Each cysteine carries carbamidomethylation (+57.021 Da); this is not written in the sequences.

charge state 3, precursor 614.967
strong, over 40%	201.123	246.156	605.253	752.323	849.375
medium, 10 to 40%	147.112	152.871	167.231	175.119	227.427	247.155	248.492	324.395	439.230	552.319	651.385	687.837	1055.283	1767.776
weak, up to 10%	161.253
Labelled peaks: 175.119 y1+, 246.156 y2+, 605.253 y5+, 752.323 y6+, 849.375 y7+, 201.123 b2+, 439.230 b4+, 552.319 b5+, 651.385 b6+
Plausible peptides:
* ISHTIVLDDPFDEDAR	0.99
Chemical formula: C80H123N21O29
Species: Caenorhabditis elegans
Neutral mass: 1841.879 Da
Stretches of unproven order: I1-S2, H3-T4, L7-D9, D12-D14

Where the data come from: The biological material was derived from Caenorhabditis elegans. The sample: material: whole worm lysate, RNA bait pulldown; time: gravid adult; medium: NGM plates with E. coli HB101. Proteolysis: trypsin. Data acquired on Q Exactive. Note that fragments of known charge are reported as if singly charged.